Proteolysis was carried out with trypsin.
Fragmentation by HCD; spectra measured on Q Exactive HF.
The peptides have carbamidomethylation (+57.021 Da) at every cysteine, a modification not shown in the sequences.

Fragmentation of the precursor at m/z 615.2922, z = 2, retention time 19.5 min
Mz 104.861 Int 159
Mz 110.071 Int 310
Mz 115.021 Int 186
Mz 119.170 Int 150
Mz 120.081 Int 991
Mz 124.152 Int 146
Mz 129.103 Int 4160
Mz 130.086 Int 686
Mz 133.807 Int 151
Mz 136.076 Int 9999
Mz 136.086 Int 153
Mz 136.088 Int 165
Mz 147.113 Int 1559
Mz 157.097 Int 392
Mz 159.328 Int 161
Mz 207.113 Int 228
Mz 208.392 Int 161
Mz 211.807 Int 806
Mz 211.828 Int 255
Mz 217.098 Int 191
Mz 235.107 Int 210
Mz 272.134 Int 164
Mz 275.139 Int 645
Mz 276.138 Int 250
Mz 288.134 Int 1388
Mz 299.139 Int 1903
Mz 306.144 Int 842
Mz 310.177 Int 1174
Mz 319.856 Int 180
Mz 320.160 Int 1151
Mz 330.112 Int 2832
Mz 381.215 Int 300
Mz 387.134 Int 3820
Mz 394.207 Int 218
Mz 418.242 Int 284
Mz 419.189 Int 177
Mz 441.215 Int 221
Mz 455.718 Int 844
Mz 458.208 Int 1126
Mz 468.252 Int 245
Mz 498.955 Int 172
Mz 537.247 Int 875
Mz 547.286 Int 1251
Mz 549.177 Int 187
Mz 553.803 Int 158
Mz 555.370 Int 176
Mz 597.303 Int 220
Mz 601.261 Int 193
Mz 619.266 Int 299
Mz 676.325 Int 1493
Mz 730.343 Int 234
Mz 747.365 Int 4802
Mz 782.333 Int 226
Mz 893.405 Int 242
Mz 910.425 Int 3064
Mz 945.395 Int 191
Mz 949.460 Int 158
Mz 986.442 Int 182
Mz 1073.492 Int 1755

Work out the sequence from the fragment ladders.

Precursor: m/z 615.2922; charge: 2+; neutral mass: 1228.570 Da.

The y ions, taken from the C-terminus, build up from water plus a proton (19.018):
y1 147.113: +128.095 = K
y3 418.242: +271.129 = possibly D + R (order not shown)
y4 547.286: +129.044 = E
y5 676.325: +129.039 = E
y6 747.365: +71.040 = A
y7 910.425: +163.060 = Y
y8 1073.492: +163.067 = Y
From the end of the y ladder to the whole peptide (MH+): 156.09 = possibly R, or G + V (order not shown)

b series, N-terminal residue first, counted from a proton (1.007):
b(n) 157.097: +156.090 = possibly R, or G + V (order not shown)
b(n) 320.160: +163.063 = Y

Partial sequence: [156.090]YYAEE[271.129]K.

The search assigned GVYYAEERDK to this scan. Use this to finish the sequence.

156.090 Da is GV, whose residues add up to 156.090.
271.129 Da is RD, whose residues add up to 271.128.
The peptide's calculated mass is 1228.572 Da.

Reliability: 0.99
Labelled peaks: 136.076 [imm(Y)]; 747.365 [y6]; 129.103 [a2]; 910.425 [y7]; 1073.492 [y8]; 147.113 [y1]; 676.325 [y5]; 547.286 [y4]; 320.160 [b3]; 537.247 [y8++]; 455.718 [y7++]; 130.086 [y1-NH3]; 157.097 [b2]; 418.242 [y3]; 893.405 [y7-NH3]; 730.343 [y6-NH3]; 207.113 [internal YA-CO]; 235.107 [internal YA]; 272.134 [internal RD]